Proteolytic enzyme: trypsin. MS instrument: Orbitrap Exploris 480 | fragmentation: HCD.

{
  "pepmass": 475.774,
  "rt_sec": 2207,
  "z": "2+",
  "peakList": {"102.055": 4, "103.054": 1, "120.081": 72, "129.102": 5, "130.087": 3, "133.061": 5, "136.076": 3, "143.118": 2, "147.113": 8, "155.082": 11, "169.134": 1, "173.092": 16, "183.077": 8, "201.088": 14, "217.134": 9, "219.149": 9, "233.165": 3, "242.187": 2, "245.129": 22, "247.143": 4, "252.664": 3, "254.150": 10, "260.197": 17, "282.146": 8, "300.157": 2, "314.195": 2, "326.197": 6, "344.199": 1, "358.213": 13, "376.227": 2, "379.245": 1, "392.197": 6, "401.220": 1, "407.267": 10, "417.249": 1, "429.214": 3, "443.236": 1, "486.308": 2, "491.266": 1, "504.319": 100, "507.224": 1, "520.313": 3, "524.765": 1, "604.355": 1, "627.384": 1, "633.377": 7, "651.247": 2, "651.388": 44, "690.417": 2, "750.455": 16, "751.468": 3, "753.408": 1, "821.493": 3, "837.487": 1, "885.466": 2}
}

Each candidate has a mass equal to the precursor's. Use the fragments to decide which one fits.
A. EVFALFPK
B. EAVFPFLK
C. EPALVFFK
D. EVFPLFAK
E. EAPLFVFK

Choice B (EAVFPFLK). How many b and y ions match? 4 for A, 11 for B, 2 for C, 2 for D and 4 for E.

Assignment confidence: confident
Explained peaks:
* 147.113 = y1
* 260.197 = y2
* 407.267 = y3
* 504.319 = y4
* 252.664 = y4(2+)
* 651.388 = y5
* 326.197 = y5(2+)
* 750.455 = y6
* 821.493 = y7
* 201.088 = b2
* 300.157 = b3
* 129.102 = y1-18
* 130.087 = y1-17
* 242.187 = y2-18
* 486.308 = y4-18
* 183.077 = b2-18
* 282.146 = b3-18
* 429.214 = b4-18
* 102.055 = a1
* 173.092 = a2
* 217.134 = int. FP-28
* 219.149 = int. VF-28
* 245.129 = int. FP
* 247.143 = int. VF
* 344.199 = int. VFP
* 358.213 = int. PFL
* 392.197 = int. FPF
* 491.266 = int. VFPF
* 120.081 = Imm-F